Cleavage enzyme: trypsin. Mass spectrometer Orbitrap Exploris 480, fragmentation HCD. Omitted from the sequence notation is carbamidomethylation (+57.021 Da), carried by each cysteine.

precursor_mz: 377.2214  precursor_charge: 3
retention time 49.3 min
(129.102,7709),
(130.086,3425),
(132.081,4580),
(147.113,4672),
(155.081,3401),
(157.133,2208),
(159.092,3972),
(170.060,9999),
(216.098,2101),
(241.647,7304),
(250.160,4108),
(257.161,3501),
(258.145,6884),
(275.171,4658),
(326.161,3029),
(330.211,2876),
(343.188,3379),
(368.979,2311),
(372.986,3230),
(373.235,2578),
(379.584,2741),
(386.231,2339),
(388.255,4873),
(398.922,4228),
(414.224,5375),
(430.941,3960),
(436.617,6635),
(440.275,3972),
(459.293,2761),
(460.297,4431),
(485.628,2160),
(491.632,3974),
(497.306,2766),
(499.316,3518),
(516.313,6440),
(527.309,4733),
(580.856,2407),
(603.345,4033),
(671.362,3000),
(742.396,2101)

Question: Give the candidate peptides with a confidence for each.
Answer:
* WRALSGALQK: 0.99

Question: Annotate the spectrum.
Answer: y1-H2O (129.102); y1-NH3 (130.086); y1 (147.113); W immonium (159.092); internal SGA (216.098); y2-H2O (257.161); y2-NH3 (258.145); y2 (275.171); b2-NH3 (326.161); b2 (343.188); a3 (386.231); y3 (388.255); b3 (414.224); y4 (459.293); a4 (499.316); y5 (516.313); b4 (527.309); y6 (603.345); b6 (671.362); b7 (742.396)

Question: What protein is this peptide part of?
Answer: Spectrin beta chain, non-erythrocytic 1 isoform X1 (LOC113507246, A0A7E5WZP3), residues 2476 to 2485.

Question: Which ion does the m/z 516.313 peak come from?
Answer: Assignment for m/z 516.313: y5, i.e. the last 5 residues (GALQK), charge 1+.